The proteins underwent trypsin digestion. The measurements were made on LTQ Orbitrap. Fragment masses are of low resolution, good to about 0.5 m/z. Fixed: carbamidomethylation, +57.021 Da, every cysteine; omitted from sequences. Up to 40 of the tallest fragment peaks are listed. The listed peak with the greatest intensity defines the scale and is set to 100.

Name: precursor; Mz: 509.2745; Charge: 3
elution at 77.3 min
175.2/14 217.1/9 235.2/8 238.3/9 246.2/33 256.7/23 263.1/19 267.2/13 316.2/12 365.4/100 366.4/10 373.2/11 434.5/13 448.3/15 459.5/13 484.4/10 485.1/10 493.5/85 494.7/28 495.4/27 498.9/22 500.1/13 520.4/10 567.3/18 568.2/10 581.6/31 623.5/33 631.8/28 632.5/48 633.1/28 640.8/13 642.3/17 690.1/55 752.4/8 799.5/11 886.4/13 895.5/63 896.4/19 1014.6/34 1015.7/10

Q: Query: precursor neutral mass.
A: (m/z − 1.00728) × 3 = 1524.802 Da.

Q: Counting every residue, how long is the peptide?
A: Its length is 12 residues.

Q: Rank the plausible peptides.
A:
* FDEK(+6)PDYLFLAR(+6) (confidence 98%)

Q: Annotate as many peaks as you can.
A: 365.4 = y3+; 256.7 = y4++; 632.5 = y10++; 690.1 = y11++; 263.1 = b2+; 623.5 = b5+; 1014.6 = b8+; 581.6 = b9++; 495.4 = y4-NH3+; 498.9 = b8-H2O++; 366.4 = y3+ isotope; 1015.7 = b8+ isotope

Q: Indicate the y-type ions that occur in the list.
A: y3, y4, y10 and y11.

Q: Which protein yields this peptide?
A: Casein kinase I homolog HRR25 (HRR25, P29295), residues 260 to 271.

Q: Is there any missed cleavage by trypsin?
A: None.

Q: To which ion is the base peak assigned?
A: It is y3+ at m/z 365.4: the last 3 residues (LAR), charge 1+.